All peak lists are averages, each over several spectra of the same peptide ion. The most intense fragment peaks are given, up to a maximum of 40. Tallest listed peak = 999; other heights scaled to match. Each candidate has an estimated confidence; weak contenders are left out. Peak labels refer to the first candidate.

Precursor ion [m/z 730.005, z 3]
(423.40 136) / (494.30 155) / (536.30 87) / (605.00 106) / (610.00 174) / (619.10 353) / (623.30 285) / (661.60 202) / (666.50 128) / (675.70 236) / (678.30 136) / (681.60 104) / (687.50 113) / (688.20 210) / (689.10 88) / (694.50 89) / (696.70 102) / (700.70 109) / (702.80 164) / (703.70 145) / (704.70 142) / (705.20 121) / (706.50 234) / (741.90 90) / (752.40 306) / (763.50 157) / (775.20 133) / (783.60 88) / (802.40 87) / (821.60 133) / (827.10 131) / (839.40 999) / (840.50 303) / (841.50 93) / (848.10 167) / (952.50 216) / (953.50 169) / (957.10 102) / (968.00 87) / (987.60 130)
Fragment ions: 423.40 = y3, 494.30 = y4, 536.30 = b5, 610.00 = b12-H2O^2+, 619.10 = b12^2+, 623.30 = y5, 666.50 = b13-H2O^2+, 675.70 = b13^2+, 706.50 = b7, 741.90 = y13^2+, 752.40 = y6, 763.50 = b8, 783.60 = b15^2+, 827.10 = y15^2+, 839.40 = y7, 840.50 = y7 13C, 848.10 = b16^2+, 952.50 = y8, 957.10 = b18^2+
Match: VHLADGLGPDNM(ox)LSEEAM(ox)TR (99%)
Chemical formula: C89H146N26O34S2
Calculated mass: 2186.9936 Da
Backbone bonds with an ion: 10 of 19

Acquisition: The biological material was derived from Escherichia coli. The spectra were recorded with CID fragmentation. Fragment masses are of low resolution, good to about 0.5 m/z.